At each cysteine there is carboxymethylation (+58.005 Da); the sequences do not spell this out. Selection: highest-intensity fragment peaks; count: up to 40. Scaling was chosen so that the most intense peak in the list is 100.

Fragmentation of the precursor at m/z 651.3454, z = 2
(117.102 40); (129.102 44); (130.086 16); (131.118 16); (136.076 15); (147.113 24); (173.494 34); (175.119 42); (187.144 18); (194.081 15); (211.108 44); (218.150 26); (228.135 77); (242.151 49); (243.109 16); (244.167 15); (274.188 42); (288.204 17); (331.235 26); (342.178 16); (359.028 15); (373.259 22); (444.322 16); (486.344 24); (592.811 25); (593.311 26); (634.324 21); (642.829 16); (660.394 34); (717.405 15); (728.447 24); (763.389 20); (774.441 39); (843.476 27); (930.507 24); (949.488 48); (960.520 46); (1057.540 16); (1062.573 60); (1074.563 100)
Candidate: VQNWNSEILAK
Conf.: firm
Close rivals: nothing close
PTMs: none | Calculated monoisotopic mass: 1300.6776 Da | Mass error: -1.0 ppm | Share of listed intensity explained: 50% | From protein: G-protein-signaling modulator 2 (GPSM2, P81274) | Organism: Homo sapiens | Observed mass: 1300.676 Da | Residues the ladder does not order: V1-Q2, S6-E7
Assigned peaks:
y1 147.113
y2 218.150
y3 331.235
y4 444.322
y6 660.394
y7 774.441
y8 960.520
y9 1074.563
b2 228.135
b3 342.178
y1-H2O 129.102
y1-NH3 130.086
y9-NH3 1057.540
y10-H2O²⁺ 592.811
b2-NH3 211.108
precursor-NH3²⁺ 642.829
int QN 243.109
y10-H2O²⁺ iso1 593.311

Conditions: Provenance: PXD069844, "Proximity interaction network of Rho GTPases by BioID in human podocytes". The sample comes from Homo sapiens. Sample conditions: material: immortalized podocytes, streptavidin pulldown; treatment: BioID bait Rac1; genotype: nucleotide-free mutant. Proteins were cut into peptides with trypsin. The spectra were recorded on Orbitrap Fusion.